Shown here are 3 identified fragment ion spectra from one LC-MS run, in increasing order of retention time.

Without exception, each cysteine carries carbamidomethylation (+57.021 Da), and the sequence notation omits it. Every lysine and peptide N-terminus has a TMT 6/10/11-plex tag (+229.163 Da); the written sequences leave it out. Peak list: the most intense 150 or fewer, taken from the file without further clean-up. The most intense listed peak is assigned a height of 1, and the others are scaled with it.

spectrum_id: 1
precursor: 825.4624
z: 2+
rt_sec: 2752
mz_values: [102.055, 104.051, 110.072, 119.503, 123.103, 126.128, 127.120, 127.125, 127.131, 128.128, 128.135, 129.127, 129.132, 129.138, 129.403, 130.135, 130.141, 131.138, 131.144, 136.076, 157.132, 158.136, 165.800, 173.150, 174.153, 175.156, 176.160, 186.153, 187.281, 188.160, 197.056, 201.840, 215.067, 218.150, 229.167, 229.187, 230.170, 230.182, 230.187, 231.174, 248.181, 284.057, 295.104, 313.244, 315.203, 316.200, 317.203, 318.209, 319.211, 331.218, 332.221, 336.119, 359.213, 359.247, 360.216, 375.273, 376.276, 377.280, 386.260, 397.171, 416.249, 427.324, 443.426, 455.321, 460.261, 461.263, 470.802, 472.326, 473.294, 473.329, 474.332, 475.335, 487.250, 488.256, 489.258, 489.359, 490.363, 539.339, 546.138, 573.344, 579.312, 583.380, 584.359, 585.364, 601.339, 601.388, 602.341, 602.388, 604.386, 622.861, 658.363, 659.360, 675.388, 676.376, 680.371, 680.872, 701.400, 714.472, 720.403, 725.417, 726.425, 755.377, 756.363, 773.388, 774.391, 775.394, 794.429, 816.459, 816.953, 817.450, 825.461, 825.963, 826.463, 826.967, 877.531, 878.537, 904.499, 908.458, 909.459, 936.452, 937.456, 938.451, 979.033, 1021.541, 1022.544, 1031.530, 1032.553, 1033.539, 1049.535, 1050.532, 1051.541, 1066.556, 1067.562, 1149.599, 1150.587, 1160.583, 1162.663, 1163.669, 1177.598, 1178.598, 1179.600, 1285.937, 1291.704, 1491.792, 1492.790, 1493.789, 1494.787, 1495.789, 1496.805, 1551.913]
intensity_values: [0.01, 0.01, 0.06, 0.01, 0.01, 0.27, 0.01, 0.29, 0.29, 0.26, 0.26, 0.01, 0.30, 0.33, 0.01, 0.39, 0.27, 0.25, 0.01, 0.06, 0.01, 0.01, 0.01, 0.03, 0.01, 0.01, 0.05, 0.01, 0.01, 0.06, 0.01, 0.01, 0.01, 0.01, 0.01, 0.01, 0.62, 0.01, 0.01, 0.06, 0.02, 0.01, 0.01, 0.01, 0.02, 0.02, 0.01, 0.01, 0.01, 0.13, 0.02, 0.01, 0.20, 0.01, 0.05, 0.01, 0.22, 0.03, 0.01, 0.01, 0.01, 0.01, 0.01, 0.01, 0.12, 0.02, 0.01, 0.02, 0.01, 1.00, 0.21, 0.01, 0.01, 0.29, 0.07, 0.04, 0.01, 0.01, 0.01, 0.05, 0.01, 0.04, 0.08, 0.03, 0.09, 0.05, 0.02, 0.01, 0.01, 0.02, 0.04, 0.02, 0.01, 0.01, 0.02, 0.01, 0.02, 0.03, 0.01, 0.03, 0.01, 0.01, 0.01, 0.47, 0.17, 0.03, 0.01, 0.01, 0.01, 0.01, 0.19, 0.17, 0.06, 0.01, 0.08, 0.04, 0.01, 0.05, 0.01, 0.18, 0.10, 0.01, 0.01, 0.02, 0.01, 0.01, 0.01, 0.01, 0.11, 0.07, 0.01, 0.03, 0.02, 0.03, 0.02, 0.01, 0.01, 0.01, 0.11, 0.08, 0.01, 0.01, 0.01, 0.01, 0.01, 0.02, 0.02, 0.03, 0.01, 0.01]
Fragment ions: y1 +K = 376.28, y2 +P = 473.33, y3 +Q = 601.39, y4 +L = 714.47, y5 +Y = 877.53, y8 +LGD = 1162.66, y9 +E = 1291.70, b1 +E = 359.21, b2 +E = 488.26, b3 +L = 601.34, b4 +G = 658.36, b5 +D = 773.39, b6 +Y = 936.45, b7 +L = 1049.54, b8 +Q = 1177.60, y1-NH3 = 359.25, y2-H2O = 455.32, y3-H2O = 583.38, y3-NH3 = 584.36, y7-NH3 = 1032.55, b5-H2O = 755.38, b7-H2O = 1031.53, a1 = 331.22, a2 = 460.26, a3 = 573.34, a6 = 908.46, a7 = 1021.54, a8 = 1149.60, precursor-H2O(2+) = 816.46, precursor(2+) = 825.46, internal-GDY = 336.12, imm. E = 102.06, imm. Y = 136.08, intact tag = 230.17, reporter ion = 126.13, reporter ion = 127.12, reporter ion = 127.13, reporter ion = 127.13, reporter ion = 128.13, reporter ion = 128.14, reporter ion = 129.13, reporter ion = 129.13, reporter ion = 129.14, reporter ion = 130.14, reporter ion = 130.14, reporter ion = 131.14, reporter ion = 131.14, intact tag 13C = 231.17, a1 13C = 332.22, b1 13C = 360.22, y1 13C = 377.28, a2 13C = 461.26, y2 13C = 474.33, y2 13C2 = 475.34, b2 13C = 489.26, y3-NH3 13C = 585.36, b3 13C = 602.34, y3 13C = 602.39, b4 13C = 659.36, b5 13C = 774.39, b5 13C2 = 775.39, precursor(2+) 13C = 825.96, precursor(2+) 13C2 = 826.46, precursor(2+) 13C3 = 826.97, y5 13C = 878.54, a6 13C = 909.46, b6 13C = 937.46, b6 13C2 = 938.45, a7 13C = 1022.54, b7 13C = 1050.53, b7 13C2 = 1051.54, y8 13C = 1163.67, b8 13C = 1178.60, b8 13C2 = 1179.60
Proposed sequence: EELGDYLQPK
Certainty: confident
Mods: only the fixed ones
Share of listed intensity explained: 89%
Cleavages seen: 9 of 9
Organism: Mus musculus
Residues whose order the peaks leave open: none

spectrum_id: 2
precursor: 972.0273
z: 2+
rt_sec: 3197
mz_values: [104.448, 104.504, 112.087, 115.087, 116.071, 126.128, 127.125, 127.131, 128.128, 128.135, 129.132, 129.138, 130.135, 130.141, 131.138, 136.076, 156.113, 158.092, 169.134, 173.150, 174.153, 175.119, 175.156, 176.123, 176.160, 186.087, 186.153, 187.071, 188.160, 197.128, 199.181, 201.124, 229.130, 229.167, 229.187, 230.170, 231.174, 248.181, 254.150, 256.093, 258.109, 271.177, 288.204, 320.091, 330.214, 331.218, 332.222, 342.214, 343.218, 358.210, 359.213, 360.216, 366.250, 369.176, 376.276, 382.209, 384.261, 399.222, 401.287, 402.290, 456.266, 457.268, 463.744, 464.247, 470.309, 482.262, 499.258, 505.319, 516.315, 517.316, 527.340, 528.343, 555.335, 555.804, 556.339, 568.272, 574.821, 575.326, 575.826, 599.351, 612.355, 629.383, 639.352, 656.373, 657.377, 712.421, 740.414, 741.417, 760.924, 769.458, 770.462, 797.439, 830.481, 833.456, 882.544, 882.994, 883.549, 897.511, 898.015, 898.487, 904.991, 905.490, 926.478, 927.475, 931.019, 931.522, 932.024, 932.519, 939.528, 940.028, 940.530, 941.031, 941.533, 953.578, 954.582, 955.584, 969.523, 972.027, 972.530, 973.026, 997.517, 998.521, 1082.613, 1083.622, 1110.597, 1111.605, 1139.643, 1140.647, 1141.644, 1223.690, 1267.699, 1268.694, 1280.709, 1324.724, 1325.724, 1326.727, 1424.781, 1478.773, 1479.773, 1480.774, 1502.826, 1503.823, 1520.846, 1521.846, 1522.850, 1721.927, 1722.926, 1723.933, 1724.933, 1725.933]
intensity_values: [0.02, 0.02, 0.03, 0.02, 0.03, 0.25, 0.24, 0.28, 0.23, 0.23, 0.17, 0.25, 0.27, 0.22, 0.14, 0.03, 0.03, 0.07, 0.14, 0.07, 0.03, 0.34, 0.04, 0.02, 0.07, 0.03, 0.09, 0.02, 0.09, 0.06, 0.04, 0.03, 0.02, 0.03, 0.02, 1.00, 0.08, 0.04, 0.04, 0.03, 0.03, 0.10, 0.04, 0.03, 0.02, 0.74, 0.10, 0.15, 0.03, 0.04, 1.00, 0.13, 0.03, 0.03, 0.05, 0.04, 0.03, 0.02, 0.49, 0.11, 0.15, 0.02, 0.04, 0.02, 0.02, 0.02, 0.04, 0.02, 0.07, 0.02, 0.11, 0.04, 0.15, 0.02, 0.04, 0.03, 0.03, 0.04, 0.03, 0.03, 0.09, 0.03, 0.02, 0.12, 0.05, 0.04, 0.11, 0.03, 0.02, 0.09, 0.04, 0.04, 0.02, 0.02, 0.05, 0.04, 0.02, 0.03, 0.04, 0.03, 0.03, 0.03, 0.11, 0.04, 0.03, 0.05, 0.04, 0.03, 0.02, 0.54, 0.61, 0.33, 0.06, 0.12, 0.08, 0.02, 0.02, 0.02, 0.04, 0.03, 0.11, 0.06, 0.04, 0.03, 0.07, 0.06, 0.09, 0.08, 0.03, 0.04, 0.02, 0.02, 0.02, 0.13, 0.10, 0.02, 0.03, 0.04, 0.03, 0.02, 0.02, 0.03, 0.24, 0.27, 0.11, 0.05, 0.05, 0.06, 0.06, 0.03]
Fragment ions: y1 +R = 175.12, y2 +L = 288.20, y3 +L = 401.29, y4 +D = 516.32, y7 +LGM[+15.9949] = 833.46, b1 +E = 359.21, b2 +P = 456.27, b3 +V = 555.34, b4 +G = 612.36, b5 +Q = 740.41, b6 +G = 797.44, b7 +E = 926.48, b8 +A = 997.52, b9 +L = 1110.60, b10 +L = 1223.69, b11 +G = 1280.71, y1-NH3 = 158.09, y2-NH3 = 271.18, y3-NH3 = 384.26, y5-CH4SO = 599.35, y6-CH4SO = 656.37, y7-CH4SO = 769.46, y8-CH4SO = 882.54, y9-CH4SO = 953.58, y11-CH4SO = 1139.64, y12-CH4SO = 1267.70, y13-CH4SO = 1324.72, y15-CH4SO = 1520.85, b13-CH4SO = 1478.77, a1 = 331.22, a3 = 527.34, a5 = 712.42, a7 = 898.49, a8 = 969.52, a9 = 1082.61, precursor-CH4SO(2+) = 940.03, precursor(2+) = 972.03, internal-PV-CO = 169.13, internal-GQ = 186.09, internal-GE = 187.07, internal-PV = 197.13, internal-PVG = 254.15, internal-GEA = 258.11, internal-GM[+15.9949]D = 320.09, internal-PVGQ = 382.21, internal-PVGQGE = 568.27, imm. R-NH3 = 112.09, intact tag = 230.17, reporter ion = 126.13, reporter ion = 127.13, reporter ion = 127.13, reporter ion = 128.13, reporter ion = 128.14, reporter ion = 129.13, reporter ion = 129.14, reporter ion = 130.14, reporter ion = 130.14, reporter ion = 131.14, y1 13C = 176.12, intact tag 13C = 231.17, a1 13C = 332.22, b1 13C = 360.22, y3 13C = 402.29, b2 13C = 457.27, y4 13C = 517.32, a3 13C = 528.34, b3 13C = 556.34, y6-CH4SO 13C = 657.38, b5 13C = 741.42, y7-CH4SO 13C = 770.46, y8-CH4SO 13C = 883.55, b7 13C = 927.48, precursor-CH4SO(2+) 13C = 940.53, precursor-CH4SO(2+) 13C2 = 941.03, precursor-CH4SO(2+) 13C3 = 941.53, y9-CH4SO 13C = 954.58, y9-CH4SO 13C2 = 955.58, precursor(2+) 13C = 972.53, precursor(2+) 13C2 = 973.03, b8 13C = 998.52, a9 13C = 1083.62, b9 13C = 1111.61, y11-CH4SO 13C = 1140.65, y11-CH4SO 13C2 = 1141.64, y12-CH4SO 13C = 1268.69, y13-CH4SO 13C = 1325.72, y13-CH4SO 13C2 = 1326.73, b13-CH4SO 13C = 1479.77, b13-CH4SO 13C2 = 1480.77, y15-CH4SO 13C = 1521.85, y15-CH4SO 13C2 = 1522.85
Proposed sequence: EPVGQGEALLGM[+15.9949]DLLR
Certainty: confident
Mods: oxidation on M12
Share of listed intensity explained: 85%
Cleavages seen: 15 of 15
Organism: Mus musculus
Residues whose order the peaks leave open: none

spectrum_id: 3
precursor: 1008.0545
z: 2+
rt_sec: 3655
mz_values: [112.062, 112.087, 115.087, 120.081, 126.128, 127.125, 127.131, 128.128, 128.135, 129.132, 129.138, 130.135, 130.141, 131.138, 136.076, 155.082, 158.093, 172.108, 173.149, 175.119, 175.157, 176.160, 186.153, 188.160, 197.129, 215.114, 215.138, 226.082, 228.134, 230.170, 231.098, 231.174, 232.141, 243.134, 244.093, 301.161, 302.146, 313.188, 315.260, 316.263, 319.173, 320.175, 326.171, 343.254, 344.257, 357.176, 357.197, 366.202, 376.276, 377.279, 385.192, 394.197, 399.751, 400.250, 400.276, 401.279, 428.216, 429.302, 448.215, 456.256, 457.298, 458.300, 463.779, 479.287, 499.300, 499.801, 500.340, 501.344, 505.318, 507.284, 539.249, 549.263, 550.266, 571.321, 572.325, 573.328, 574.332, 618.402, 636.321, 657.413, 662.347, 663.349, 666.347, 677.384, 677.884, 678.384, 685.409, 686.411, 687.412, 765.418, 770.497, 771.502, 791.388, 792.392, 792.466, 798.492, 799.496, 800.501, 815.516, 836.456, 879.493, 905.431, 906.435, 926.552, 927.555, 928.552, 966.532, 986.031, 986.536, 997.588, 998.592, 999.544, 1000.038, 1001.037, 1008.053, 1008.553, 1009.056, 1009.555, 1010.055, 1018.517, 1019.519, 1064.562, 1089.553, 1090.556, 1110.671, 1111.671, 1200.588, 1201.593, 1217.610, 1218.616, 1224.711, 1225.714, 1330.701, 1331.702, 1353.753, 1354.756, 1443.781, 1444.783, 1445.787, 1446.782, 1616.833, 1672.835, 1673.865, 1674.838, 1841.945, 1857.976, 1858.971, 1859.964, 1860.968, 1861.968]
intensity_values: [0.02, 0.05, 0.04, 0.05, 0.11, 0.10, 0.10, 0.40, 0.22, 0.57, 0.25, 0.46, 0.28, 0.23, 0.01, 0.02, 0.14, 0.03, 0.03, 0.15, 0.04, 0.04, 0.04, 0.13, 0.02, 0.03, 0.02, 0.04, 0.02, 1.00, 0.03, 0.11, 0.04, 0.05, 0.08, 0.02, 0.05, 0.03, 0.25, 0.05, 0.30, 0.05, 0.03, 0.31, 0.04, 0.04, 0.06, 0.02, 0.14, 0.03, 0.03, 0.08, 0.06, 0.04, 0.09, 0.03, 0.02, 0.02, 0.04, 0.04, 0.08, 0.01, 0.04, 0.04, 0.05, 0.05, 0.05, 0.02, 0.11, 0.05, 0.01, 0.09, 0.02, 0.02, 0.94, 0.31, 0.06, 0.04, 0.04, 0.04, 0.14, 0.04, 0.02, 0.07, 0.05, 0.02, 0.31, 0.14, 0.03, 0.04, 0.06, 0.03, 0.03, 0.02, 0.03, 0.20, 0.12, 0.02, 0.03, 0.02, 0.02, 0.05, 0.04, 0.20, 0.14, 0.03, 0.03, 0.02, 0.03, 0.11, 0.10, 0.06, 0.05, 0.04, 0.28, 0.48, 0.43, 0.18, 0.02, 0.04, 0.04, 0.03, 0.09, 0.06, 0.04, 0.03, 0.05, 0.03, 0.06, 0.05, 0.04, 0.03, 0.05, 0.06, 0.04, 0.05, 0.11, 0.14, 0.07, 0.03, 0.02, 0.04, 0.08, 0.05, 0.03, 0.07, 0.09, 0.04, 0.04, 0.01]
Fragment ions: y1 +R = 175.12, y2 +G = 232.14, y3 +S = 319.17, y4 +E = 448.22, y5 +T = 549.26, y6 +I = 662.35, y7 +E = 791.39, y8 +N = 905.43, y9 +L = 1018.52, y10 +A = 1089.55, y11 +Q = 1217.61, y12 +L = 1330.70, y13 +L = 1443.78, b1 +L = 343.25, b2 +G = 400.28, b3 +G = 457.30, b4 +D = 572.33, b5 +L = 685.41, b6 +L = 798.49, b7 +Q = 926.55, b8 +A = 997.59, b9 +L = 1110.67, b10 +N = 1224.71, b11 +E = 1353.75, y1-NH3 = 158.09, y2-NH3 = 215.11, y3-H2O = 301.16, y3-NH3 = 302.15, y11-NH3 = 1200.59, a1 = 315.26, a3 = 429.30, a5 = 657.41, a6 = 770.50, precursor-NH3(2+) = 999.54, precursor(2+) = 1008.05, internal-IT-H2O = 197.13, internal-IT = 215.14, internal-NE-H2O = 226.08, internal-LN = 228.13, internal-TE = 231.10, internal-EI = 243.13, internal-NE = 244.09, internal-LQA = 313.19, internal-LNE = 357.18, internal-ALNE = 428.22, imm. R-NH3 = 112.09, intact tag = 230.17, reporter ion = 126.13, reporter ion = 127.13, reporter ion = 127.13, reporter ion = 128.13, reporter ion = 128.14, reporter ion = 129.13, reporter ion = 129.14, reporter ion = 130.14, reporter ion = 130.14, reporter ion = 131.14, intact tag 13C = 231.17, a1 13C = 316.26, y3 13C = 320.18, b1 13C = 344.26, b2 13C = 401.28, b3 13C = 458.30, y5 13C = 550.27, b4 13C = 573.33, b4 13C2 = 574.33, y6 13C = 663.35, b5 13C = 686.41, b5 13C2 = 687.41, a6 13C = 771.50, y7 13C = 792.39, b6 13C = 799.50, b6 13C2 = 800.50, y8 13C = 906.44, b7 13C = 927.56, b7 13C2 = 928.55, b8 13C = 998.59, precursor-NH3(2+) 13C = 1000.04, precursor(2+) 13C = 1008.55, precursor(2+) 13C2 = 1009.06, precursor(2+) 13C3 = 1009.56, y9 13C = 1019.52, y10 13C = 1090.56, b9 13C = 1111.67, y11-NH3 13C = 1201.59, y11 13C = 1218.62, b10 13C = 1225.71, y12 13C = 1331.70, b11 13C = 1354.76, y13 13C = 1444.78, y13 13C2 = 1445.79, y13 13C3 = 1446.78
Proposed sequence: LGGDLLQALNEITESGR
Certainty: confident
Mods: only the fixed ones
Share of listed intensity explained: 83%
Cleavages seen: 16 of 16
Organism: Mus musculus
Residues whose order the peaks leave open: none

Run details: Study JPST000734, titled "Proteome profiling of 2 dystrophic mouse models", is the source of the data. The origin of the sample is Mus musculus. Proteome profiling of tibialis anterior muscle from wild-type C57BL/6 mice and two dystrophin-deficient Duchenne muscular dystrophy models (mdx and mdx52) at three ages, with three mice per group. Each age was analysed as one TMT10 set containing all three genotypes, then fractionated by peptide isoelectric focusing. Recorded for this sample: strain: C57BL/6 background; material: tibialis anterior muscle; health: mixed: healthy and Duchenne muscular dystrophy models; time: 80 weeks of age; multiplexed genotypes: wild type, mdx, mdx52 (3 mice each); fraction: IEF fraction 22. The peptides come from proteins digested with trypsin. Data were collected with HCD fragmentation on Q Exactive.